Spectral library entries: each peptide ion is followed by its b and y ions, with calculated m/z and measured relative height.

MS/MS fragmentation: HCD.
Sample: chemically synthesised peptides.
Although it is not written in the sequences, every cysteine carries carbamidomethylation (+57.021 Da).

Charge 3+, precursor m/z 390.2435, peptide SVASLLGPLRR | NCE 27
<peaks>
- (491.811, 999) y9++
- (456.293, 135) y8++
- (187.108, 80) b2
- (412.777, 38) y7++
- (175.119, 36) y1
- (356.235, 34) y6++
- (598.378, 32) y5
- (541.346, 31) y10++
- (541.357, 31) y4
- (299.693, 25) y5++
- (711.462, 12) y6
- (258.145, 7) b3
- (271.182, 7) y4++
</peaks>

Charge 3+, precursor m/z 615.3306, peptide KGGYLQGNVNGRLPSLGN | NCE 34
<peaks>
- (133.061, 999) y1
- (190.082, 424) y2
- (136.074, 243) Y immonium
- (519.293, 198) b5
- (927.501, 138) y9
- (406.208, 138) b4
- (818.416, 117) b8
- (487.251, 101) y5
- (813.458, 92) y8
- (647.351, 76) b6
- (622.828, 73) b12++
- (704.373, 63) b7
- (303.166, 56) y3
- (186.124, 45) b2
- (771.413, 39) b15++
- (243.145, 38) b3
- (917.484, 25) b9
- (600.335, 25) y6
- (1026.569, 21) y10
- (390.198, 20) y4
- (324.179, 18) b6++
</peaks>

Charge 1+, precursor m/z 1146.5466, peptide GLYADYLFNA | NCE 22
<peaks>
- (796.388, 999) b7
- (943.456, 860) b8
- (683.304, 523) b6
- (1057.499, 307) b9
- (520.240, 143) b5
- (627.314, 125) y5
- (976.441, 85) y8
- (813.378, 64) y7
- (464.250, 55) y4
- (742.341, 55) y6
- (351.166, 52) y3
- (334.176, 44) b3
- (405.213, 42) b4
- (204.098, 24) y2
</peaks>

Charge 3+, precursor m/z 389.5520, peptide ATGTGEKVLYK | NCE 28
<peaks>
- (497.782, 999) y9++
- (548.306, 643) y10++
- (147.113, 420) y1
- (469.271, 251) y8++
- (173.092, 226) b2
- (310.176, 216) y2
- (418.747, 180) y7++
- (836.488, 129) y7
- (423.260, 103) y3
- (650.424, 63) y5
</peaks>